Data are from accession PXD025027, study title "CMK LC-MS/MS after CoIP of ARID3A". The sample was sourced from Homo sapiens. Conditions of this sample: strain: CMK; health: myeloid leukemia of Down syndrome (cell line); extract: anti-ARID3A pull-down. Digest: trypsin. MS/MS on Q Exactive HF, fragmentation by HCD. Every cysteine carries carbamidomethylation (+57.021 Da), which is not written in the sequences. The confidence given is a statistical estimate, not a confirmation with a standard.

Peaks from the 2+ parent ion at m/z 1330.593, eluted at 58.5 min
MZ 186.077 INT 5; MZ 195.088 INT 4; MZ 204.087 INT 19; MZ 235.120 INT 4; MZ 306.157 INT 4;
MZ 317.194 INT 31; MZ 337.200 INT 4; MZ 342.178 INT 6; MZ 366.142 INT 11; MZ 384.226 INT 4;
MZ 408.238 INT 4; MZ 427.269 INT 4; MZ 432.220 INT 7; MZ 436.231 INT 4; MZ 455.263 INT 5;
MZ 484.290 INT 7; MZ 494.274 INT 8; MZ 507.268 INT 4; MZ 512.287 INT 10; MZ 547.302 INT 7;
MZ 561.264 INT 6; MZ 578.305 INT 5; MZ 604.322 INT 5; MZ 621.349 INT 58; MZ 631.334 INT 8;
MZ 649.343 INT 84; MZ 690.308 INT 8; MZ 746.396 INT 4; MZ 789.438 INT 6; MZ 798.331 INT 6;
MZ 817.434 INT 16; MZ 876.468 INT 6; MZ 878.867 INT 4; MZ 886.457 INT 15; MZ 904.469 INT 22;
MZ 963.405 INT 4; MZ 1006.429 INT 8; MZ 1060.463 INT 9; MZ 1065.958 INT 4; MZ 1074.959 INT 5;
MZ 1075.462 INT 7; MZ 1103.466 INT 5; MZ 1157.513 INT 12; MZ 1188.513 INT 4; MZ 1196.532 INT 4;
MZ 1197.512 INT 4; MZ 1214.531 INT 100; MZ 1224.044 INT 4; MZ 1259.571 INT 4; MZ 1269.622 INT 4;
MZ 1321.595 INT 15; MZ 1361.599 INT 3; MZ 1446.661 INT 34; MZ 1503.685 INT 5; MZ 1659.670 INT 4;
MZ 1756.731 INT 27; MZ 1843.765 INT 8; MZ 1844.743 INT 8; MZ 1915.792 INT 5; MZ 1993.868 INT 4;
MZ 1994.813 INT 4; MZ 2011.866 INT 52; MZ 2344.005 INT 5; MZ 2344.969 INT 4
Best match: AAAAGLGHPASPGGSEDGPPGSEEEDAAR
Confidence: high, 99%
Elemental formula: C108H166N34O45; Calculated monoisotopic mass: 2659.1746 Da; Explained intensity: 86%; Cleavages seen: 19 of 28; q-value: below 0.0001; Protein match: AT-rich interactive domain-containing protein 3A (ARID3A, Q99856); Order not fixed by the main ion series: G13-D17, G21-E23, A27-R29
Peak labels: 1214.531 [y12], 649.343 [b8], 621.349 [a8], 2011.866 [y21], 1446.661 [b17], 317.194 [y3], 1756.731 [y18], 904.469 [b11], 817.434 [b10], 886.457 [b11-H2O], 1321.595 [p-H2O^2], 1157.513 [y11], 512.287 [b7], 1060.463 [y10], 631.334 [b8-H2O], 690.308 [y6], 1843.765 [y19], 494.274 [b7-H2O], 1006.429 [y21^2], 432.220 [y4], 1075.462 [y22^2 iso1], 484.290 [a7], 876.468 [a11], 561.264 [y5], 789.438 [a10], 342.178 [b5], 455.263 [b6], 2344.005 [b26], 1103.466 [y23^2], 1074.959 [y22^2], 1503.685 [b18], 1188.513 [y25^2], 746.396 [b9], 1259.571 [y27^2], 1994.813 [y21-NH3], 1224.044 [y26^2], 235.120 [internal HP], 1065.958 [y22-H2O^2], 878.867 [y18^2], 306.157 [internal HPA], 1196.532 [y12-H2O], 1659.670 [y17], 427.269 [a6], 963.405 [y9], 1197.512 [y12-NH3], 195.088 [internal GH]